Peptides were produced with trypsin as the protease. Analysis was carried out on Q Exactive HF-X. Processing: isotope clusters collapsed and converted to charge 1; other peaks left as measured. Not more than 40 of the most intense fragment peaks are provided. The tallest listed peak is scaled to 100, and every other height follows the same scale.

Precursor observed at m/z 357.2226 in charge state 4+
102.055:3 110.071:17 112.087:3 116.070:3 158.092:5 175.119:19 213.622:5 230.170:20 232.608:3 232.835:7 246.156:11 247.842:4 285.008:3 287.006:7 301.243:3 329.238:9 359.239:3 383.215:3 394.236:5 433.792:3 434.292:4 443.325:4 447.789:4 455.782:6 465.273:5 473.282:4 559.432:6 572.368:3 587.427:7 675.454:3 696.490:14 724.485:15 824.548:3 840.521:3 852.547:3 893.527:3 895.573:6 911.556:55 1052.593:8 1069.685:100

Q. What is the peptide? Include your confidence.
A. [TMT6plex]-K[TMT6plex]HQTNLAR (near certain, 99%)

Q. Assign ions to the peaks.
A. 110.071 is H immonium, 112.087 is R-NH3 immonium, 158.092 is y1-NH3, 175.119 is y1, 230.170 is tag ion, 246.156 is y2, 359.239 is y3, 473.282 is y4, 559.432 is a1, 587.427 is b1, 696.490 is a2, 724.485 is b2, 824.548 is a3, 852.547 is b3